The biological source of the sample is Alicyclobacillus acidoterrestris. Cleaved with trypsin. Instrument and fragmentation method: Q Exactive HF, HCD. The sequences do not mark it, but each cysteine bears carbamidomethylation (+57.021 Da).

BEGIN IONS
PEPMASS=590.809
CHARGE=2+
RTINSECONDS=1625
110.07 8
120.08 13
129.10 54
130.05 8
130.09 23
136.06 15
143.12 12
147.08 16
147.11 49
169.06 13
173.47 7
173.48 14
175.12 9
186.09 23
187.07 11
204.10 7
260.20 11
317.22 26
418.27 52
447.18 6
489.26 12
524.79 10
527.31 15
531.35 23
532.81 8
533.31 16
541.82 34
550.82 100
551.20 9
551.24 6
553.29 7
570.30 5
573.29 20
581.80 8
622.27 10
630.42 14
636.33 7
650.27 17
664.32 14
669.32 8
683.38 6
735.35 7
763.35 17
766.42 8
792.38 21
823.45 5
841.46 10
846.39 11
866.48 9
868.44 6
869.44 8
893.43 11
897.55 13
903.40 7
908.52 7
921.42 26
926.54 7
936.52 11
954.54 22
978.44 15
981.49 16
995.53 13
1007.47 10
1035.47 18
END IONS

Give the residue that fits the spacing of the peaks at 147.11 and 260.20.
The two peaks differ by 113.09; this matches leucine or isoleucine (L/I), residue mass 113.08.

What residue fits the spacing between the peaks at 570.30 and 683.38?
Taking the difference yields 113.08, in agreement with leucine or isoleucine (L/I), residue mass 113.08.

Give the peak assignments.
y1-H2O at 129.10 | y1-NH3 at 130.09 | y1 at 147.11 | b2-NH3 at 169.06 | b2 at 186.09 | y2 at 260.20 | y3 at 317.22 | y8-H2O²⁺ at 489.26 | precursor-H3PO4²⁺ at 541.82 | y9-H2O²⁺ at 553.29 | b5 at 570.30 | precursor-H2O²⁺ at 581.80 | b6 at 683.38 | b7-H3PO4 at 766.42 | b8-H3PO4 at 823.45 | b7-H2O at 846.39 | a8 at 893.43 | y8-H3PO4 at 897.55 | b8-H2O at 903.40 | b8 at 921.42 | b9-H3PO4 at 936.52 | y8 at 995.53

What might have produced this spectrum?
GQERVIT(+79.97)GLK (99%)

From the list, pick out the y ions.
y1, y2, y3 and y8.

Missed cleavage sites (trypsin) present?
1, namely after R4.